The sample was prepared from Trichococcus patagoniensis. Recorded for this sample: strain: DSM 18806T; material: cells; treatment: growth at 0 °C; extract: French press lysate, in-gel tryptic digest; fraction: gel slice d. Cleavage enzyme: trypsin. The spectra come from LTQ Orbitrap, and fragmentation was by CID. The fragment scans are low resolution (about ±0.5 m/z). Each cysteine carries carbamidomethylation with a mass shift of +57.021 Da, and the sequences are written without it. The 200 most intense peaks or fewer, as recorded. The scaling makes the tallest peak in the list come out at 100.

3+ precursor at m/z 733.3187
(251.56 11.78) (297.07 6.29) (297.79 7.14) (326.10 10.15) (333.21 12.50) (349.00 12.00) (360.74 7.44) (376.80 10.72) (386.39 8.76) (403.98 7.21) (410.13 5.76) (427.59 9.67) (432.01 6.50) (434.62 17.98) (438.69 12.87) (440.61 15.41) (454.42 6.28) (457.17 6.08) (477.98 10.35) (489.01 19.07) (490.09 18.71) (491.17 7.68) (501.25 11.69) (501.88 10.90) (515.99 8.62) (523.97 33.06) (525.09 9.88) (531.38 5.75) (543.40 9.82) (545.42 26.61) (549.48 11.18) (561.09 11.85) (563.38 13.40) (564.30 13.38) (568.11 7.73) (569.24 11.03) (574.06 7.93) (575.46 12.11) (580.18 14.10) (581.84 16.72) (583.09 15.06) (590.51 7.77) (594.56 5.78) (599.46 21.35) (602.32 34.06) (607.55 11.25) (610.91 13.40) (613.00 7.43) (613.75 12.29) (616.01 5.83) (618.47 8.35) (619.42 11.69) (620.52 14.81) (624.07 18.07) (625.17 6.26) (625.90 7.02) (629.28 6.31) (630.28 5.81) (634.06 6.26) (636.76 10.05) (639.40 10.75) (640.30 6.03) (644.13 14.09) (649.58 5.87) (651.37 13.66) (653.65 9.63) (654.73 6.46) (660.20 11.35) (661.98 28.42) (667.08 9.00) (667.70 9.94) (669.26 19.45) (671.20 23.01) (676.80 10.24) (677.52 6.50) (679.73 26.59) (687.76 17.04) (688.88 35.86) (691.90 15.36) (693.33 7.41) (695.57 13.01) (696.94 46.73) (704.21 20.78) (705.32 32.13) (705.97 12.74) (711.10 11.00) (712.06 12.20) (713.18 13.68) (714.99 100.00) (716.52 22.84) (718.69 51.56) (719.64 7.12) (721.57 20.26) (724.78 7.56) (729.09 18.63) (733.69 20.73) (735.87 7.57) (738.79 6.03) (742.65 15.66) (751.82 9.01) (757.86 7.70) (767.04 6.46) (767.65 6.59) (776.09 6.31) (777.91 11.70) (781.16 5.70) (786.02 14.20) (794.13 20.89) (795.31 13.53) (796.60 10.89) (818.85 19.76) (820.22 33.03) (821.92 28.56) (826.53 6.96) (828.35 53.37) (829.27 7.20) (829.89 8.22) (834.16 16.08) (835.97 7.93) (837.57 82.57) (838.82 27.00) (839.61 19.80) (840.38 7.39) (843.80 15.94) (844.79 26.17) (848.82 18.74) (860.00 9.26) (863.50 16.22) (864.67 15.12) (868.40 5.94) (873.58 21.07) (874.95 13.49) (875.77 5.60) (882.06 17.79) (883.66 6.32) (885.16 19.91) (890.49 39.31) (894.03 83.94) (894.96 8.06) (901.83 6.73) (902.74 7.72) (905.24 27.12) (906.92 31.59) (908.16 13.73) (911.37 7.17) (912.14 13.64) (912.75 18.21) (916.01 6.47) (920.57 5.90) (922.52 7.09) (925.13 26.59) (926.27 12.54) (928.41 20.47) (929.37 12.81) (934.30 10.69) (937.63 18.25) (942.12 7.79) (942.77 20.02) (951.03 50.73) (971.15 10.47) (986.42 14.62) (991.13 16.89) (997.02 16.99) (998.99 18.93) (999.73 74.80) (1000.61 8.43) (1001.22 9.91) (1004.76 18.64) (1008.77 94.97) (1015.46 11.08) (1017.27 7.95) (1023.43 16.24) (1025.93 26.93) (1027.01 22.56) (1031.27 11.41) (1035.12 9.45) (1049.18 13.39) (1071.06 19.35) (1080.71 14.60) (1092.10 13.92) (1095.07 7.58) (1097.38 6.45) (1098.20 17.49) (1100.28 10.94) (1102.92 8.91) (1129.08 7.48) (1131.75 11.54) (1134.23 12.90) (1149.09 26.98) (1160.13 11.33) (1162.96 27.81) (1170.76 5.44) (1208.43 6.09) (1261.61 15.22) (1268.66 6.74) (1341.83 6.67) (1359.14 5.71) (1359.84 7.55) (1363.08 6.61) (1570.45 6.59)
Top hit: MGGSGNGGSGNTGDPLDSILNDY (prob. 0.90)
PTMs: none
Elemental formula: C88H136N26O38S
Error: +5.1 ppm
Matched intensity: 17%
Protein: PTS system mannose-specific IIC component (C8U37_10882, A0A2T5IL07)
Taxon: Trichococcus patagoniensis
Peaks accounted for: y2+ = 297.07; y4+ = 523.97; y9+ = 1049.18; b7+ = 561.09; b11++ = 438.69; b12++ = 489.01; b14+ = 1149.09; b18++ = 781.16; b19++ = 837.57; b20++ = 894.03; b21++ = 951.03; b22++ = 1008.77; b22-H2O++ = 999.73; y4+ iso1 = 525.09